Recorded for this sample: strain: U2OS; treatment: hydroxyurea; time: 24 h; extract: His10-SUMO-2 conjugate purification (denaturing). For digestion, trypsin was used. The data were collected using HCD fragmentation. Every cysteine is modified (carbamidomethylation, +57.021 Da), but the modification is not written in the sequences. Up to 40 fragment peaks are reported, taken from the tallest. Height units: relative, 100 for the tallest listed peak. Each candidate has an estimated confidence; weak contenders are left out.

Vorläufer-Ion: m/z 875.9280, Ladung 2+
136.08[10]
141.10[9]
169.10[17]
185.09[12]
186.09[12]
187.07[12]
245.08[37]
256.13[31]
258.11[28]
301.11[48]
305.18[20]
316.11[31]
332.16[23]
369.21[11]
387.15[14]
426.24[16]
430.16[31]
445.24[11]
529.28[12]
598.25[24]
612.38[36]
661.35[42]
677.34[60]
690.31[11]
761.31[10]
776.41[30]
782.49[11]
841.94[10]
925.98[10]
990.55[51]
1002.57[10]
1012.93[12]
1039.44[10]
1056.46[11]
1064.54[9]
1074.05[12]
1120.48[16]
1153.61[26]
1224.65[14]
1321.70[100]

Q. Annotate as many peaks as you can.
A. {"immonium Y": 136.08, "int. PA-CO": 141.10, "int. PA": 169.10, "b2": 186.09, "int. AD": 187.07, "int. DE": 245.08, "b3": 301.11, "y3": 305.18, "int. ADE": 316.11, "int. PAY": 332.16, "b4": 430.16, "int. PAYL": 445.24, "b6": 598.25, "y13^2": 661.35, "y7": 677.34, "b7": 761.31, "y8": 776.41, "y10": 990.55, "y11": 1153.61, "y12": 1224.65, "y13": 1321.70}

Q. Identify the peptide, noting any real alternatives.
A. [Carbamyl]-AADEPAYLTVGTDVSAK
Confidence: very high, 99%
Not ruled out: none found

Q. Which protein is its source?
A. AT-rich interactive domain-containing protein 4A (ARID4A, P29374), residues 3 to 19.

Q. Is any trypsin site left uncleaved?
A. Missed cleavages: none.